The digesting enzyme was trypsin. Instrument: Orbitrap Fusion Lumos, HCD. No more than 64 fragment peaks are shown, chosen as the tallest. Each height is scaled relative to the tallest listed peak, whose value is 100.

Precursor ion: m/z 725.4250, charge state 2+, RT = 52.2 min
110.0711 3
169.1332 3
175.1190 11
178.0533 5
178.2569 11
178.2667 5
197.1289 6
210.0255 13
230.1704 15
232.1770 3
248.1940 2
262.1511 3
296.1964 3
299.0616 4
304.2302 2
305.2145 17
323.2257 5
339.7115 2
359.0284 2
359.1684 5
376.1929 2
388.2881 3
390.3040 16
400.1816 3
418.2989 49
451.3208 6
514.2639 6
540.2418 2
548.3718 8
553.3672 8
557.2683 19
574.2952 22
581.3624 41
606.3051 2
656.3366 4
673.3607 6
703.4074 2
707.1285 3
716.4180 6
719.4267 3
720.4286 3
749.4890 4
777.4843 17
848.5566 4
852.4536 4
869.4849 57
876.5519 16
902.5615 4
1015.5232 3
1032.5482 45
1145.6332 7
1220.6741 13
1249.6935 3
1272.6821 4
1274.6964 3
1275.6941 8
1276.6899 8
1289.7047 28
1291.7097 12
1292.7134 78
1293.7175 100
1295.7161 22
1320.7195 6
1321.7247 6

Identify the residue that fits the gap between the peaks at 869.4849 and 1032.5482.
The observed gap, 163.0633, agrees with the residue mass of tyrosine (Y), 163.0633.

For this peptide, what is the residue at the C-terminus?
Arginine (R).

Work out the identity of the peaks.
y1 175.1190 | y2 262.1511 | y3 376.1929 | y5 574.2952 | y6 673.3607 | y8 869.4849 | y9 1032.5482 | b1 418.2989 | b2 581.3624 | b4 777.4843 | b5 876.5519 | y3-NH3 359.1684 | y5-NH3 557.2683 | y6-NH3 656.3366 | y8-NH3 852.4536 | y9-NH3 1015.5232 | a1 390.3040 | a2 553.3672 | a4 749.4890 | a5 848.5566 | precursor-H2O^2 716.4180 | PV-CO internal 169.1332 | PV internal 197.1289 | PVV internal 296.1964 | PTNS internal 400.1816 | tag ion 305.2145

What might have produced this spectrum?
1. [TMTpro]-LYPVVPTNSR (confidence 0.99)